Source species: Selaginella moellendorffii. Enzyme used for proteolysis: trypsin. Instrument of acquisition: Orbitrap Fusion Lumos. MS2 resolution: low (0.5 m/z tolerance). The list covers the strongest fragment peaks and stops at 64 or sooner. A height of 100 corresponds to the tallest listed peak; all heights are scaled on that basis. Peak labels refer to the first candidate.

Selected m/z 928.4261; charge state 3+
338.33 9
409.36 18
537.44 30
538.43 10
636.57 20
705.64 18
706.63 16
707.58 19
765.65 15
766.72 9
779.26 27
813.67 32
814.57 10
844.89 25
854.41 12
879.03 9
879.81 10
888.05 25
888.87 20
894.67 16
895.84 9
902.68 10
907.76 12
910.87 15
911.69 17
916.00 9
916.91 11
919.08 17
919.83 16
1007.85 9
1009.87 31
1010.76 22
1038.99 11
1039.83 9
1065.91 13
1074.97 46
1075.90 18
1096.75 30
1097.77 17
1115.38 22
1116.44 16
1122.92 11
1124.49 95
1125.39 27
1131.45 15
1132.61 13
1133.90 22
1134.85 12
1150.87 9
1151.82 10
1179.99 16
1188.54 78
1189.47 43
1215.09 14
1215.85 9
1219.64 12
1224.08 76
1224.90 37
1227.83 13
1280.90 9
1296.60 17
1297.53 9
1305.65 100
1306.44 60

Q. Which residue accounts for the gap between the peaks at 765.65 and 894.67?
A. Gap of 129.02 observed, consistent with residue mass 129.04 for glutamate (E).

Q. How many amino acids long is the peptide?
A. Peptide length = 24 residues.

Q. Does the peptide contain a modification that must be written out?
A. No modification to report.

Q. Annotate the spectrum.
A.
338.33 → y2
409.36 → b4 or y3
537.44 → y4
538.43 → y4 isotope
636.57 → y5
705.64 → b13-H2O++
707.58 → b7
765.65 → y6
766.72 → y6 isotope
779.26 → b14++
888.05 → b16++
894.67 → y7
895.84 → y7 isotope
1009.87 → b18++ or y8
1096.75 → y9
1097.77 → y9 isotope
1115.38 → b20-H2O++
1124.49 → b20++
1133.90 → b11
1134.85 → b11 isotope
1227.83 → y10
1280.90 → b12

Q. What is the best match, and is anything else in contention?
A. DGHVIGQPDTIFFEMSDEEVQAYR
ID confidence: 99%

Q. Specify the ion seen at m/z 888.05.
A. The peak at m/z 888.05 is assigned to b16++, which represents the first 16 residues (DGHVIGQPDTIFFEMS), charge 2+.

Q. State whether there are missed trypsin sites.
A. Missed sites: 0.